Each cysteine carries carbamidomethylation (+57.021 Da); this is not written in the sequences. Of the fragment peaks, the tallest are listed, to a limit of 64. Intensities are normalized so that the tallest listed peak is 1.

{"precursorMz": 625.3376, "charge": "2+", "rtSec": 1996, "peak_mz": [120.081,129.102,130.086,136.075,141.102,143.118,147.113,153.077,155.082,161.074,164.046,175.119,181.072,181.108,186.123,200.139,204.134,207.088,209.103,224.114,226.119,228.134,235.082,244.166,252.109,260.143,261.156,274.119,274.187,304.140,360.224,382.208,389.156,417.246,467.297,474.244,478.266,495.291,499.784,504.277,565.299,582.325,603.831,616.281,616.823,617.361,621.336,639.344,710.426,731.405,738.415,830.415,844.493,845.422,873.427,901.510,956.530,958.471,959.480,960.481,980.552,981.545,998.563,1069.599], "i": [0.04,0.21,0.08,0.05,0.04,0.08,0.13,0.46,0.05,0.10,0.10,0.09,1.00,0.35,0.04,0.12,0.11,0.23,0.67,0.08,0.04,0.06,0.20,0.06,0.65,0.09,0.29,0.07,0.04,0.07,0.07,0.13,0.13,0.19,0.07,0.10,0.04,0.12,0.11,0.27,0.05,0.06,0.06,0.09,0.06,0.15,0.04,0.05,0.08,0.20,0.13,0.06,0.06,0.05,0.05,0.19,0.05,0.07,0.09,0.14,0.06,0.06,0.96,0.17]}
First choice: (carb)-HAPGLNLSGVGGK
Probability: 99%
Other contenders: n/a
PTMs: carbamylation on the N-terminus
Precursor mass error: +2.5 ppm
Cleavages seen: 12 of 12
Protein's organism: Homo sapiens
Precursor neutral mass: 1248.661 Da
Order not fixed by the main ion series: none
Identified fragments: y1 (147.113), y2 (204.134), y3 (261.156), y4 (360.224), y5 (417.246), y6 (504.277), y7 (617.361), y8 (731.405), y9 (844.493), y10 (901.510), y11 (998.563), y11(2+) (499.784), y12 (1069.599), b1 (181.072), b2 (252.109), y1-H2O (129.102), y1-NH3 (130.086), y2-H2O (186.123), y11-H2O (980.552), y11-NH3 (981.545), b6-NH3 (616.281), b9-NH3 (873.427), a1 (153.077), a2 (224.114), precursor-NH3(2+) (616.823), internal-PG (155.082), internal-LN-CO (200.139), internal-APG (226.119), internal-LN (228.134), internal-PGLN (382.208), internal-PGLNL (495.291), internal-PGLNLS (582.325)

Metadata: In terms of species, the sample is from Homo sapiens. Recorded for this sample: clinical group: histologically normal; time: adult; material: monocytes; extract: basic reversed-phase peptide fractionation; method: basic reversed-phase fractionation, LTQ Orbitrap Elite; fraction: 12. Ion dissociation was performed by HCD.